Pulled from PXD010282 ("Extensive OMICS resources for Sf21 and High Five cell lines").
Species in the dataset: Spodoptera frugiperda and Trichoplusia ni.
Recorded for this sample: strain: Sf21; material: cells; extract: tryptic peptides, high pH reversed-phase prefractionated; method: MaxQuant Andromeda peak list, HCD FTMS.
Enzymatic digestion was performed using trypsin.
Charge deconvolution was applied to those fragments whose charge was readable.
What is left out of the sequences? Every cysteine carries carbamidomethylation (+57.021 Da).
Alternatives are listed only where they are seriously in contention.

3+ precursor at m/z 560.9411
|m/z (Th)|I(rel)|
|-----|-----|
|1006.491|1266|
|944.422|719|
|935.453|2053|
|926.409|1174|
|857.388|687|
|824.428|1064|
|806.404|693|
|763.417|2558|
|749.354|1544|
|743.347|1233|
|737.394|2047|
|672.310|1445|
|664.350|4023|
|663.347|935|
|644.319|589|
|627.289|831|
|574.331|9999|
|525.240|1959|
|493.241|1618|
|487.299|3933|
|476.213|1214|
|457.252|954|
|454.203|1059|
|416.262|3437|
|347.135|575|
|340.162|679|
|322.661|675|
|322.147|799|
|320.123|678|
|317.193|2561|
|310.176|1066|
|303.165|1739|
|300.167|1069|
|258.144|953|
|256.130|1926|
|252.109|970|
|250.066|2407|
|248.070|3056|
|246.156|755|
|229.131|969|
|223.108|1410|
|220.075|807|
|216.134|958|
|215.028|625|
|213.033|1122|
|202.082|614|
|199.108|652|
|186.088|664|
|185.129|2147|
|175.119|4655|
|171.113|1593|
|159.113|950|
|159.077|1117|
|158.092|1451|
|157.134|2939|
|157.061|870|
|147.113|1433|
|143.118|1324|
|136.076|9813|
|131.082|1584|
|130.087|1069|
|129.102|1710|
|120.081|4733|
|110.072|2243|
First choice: TTHNAFANSYSAVAAR (99%)
PTMs: none
Calculated mass: 1679.8016 Da
Mass error: -0.1 ppm
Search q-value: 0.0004
Protein match: Protein HIRA (LOC118266672, A0A9R0EIE6)
Position in protein: 786-801
Neutral mass: 1679.801 Da
Order not fixed by the main ion series: T1-H3
Annotation: immonium H = 110.072; immonium F = 120.081; int(SA-CO) = 131.082; immonium Y = 136.076; int(AV-CO) = 143.118; y1-NH3 = 158.092; int(SA) = 159.077; int(AV) = 171.113; y1 = 175.119; int(NA) = 186.088; int(NS) = 202.082; y2-NH3 = 229.131; y2 = 246.156; int(HN) = 252.109; int(SAV) = 258.144; y3-NH3 = 300.167; y3 = 317.193; b3 = 340.162; y4 = 416.262; b4 = 454.203; y5 = 487.299; b5 = 525.240; y6 = 574.331; a6 = 644.319; b6 = 672.310; y7 = 737.394; b7 = 743.347; y8 = 824.428; b8 = 857.388; b9-H2O = 926.409; b9 = 944.422